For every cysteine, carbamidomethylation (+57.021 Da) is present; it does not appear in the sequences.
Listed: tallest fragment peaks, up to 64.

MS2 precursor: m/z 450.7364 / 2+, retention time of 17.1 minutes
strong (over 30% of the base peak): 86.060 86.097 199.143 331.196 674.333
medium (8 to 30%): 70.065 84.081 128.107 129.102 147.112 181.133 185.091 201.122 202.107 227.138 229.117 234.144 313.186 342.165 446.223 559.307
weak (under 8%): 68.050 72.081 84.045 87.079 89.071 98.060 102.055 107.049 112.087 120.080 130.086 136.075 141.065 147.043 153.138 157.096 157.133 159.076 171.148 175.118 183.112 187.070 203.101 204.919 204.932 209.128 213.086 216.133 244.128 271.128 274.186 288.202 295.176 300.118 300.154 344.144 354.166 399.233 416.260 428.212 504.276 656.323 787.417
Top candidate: [Acetyl]-ALDLDPSK
Certainty: very likely, 90%
Formula: C39H65N9O15; Matched intensity: 79%; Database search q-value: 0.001; Source protein: 3-ketoacyl-CoA thiolase, mitochondrial (Acaa2, Q8BWT1); Residues: 333-340
Ions assigned: {"imm P": 70.065, "imm K-NH3": 84.081, "a(1)": 86.060, "imm L/I": 86.097, "y(1)-H2O": 129.102, "y(1)-NH3": 130.086, "y(1)": 147.112, "int. PS-CO": 157.096, "int. PS": 185.091, "a(2)": 199.143, "int. LD-CO": 201.122, "b(2)-H2O": 209.128, "int. DP": 213.086, "y(2)-H2O": 216.133, "b(2)": 227.138, "int. LD": 229.117, "y(2)": 234.144, "int. DPS": 300.118, "y(3)-H2O": 313.186, "y(3)": 331.196, "b(3)": 342.165, "int. DLD": 344.144, "y(4)-H2O": 428.212, "y(4)": 446.223, "y(5)": 559.307, "y(6)-H2O": 656.323, "y(6)": 674.333, "y(7)": 787.417}

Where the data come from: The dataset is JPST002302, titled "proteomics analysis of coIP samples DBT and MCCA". The sample is from Mus musculus. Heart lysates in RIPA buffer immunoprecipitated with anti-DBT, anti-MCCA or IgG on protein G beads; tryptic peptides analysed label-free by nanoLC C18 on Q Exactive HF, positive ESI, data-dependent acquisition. Sample details: genotype: wild type; treatment: anti-MCCA antibody pull-down. Proteins were cut into peptides with trypsin. Fragmentation method: HCD.